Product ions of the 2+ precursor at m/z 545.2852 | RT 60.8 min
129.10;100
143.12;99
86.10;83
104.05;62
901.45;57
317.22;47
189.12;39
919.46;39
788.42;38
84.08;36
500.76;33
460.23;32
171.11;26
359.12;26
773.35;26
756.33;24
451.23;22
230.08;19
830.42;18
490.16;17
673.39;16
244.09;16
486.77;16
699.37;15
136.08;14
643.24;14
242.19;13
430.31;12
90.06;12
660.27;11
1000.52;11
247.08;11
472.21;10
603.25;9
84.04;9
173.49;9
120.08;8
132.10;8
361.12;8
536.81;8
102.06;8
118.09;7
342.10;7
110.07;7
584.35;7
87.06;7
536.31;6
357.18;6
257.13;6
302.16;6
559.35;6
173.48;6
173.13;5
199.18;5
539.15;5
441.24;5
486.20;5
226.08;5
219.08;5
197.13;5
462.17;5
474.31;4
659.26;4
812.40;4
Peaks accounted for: 90.06: y1 | 189.12: y2 | 317.22: y3 | 430.31: y4 | 559.35: y5 | 673.39: y6 | 788.42: y7 | 919.46: y8 | 460.23: y8^2 | 171.11: b2 | 302.16: b3 | 660.27: b6 | 773.35: b7 | 901.45: b8 | 451.23: b8^2 | 1000.52: b9 | 500.76: b9^2 | 643.24: b6-NH3 | 756.33: b7-NH3 | 143.12: a2 | 219.08: internal MD-CO | 226.08: internal NE-H2O | 230.08: internal DN | 242.19: internal IK | 244.09: internal NE | 247.08: internal MD | 357.18: internal NEI | 359.12: internal DNE | 361.12: internal MDN | 472.21: internal DNEI | 490.16: internal MDNE | 84.04: imm. E-H2O | 84.08: imm. K-NH3 | 86.10: imm. L/I | 87.06: imm. N | 102.06: imm. E | 104.05: imm. M
Proposed peptide: GLMDNEIKVA [almost certain, 99%]
PTMs: none | Chemical formula: C46H80N12O16S | Monoisotopic mass: 1088.5536 Da | Precursor mass error: +2.1 ppm | Species: Homo sapiens | Residues whose order the peaks leave open: G1-L2

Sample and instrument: In terms of species, the sample is from Homo sapiens. Sample conditions: run type: fraction series; strain: SK-N-MC expressing HLA-A*02:01; material: cells; health: Ewing sarcoma; treatment: interferon gamma; dose: 100 IU/mL; time: 24 h; extract: HLA class I peptides (bb7.2 immunoprecipitation); fraction: 8. Digestion enzyme: none used. For these measurements the instrument was Orbitrap Fusion and fragmentation was done by HCD.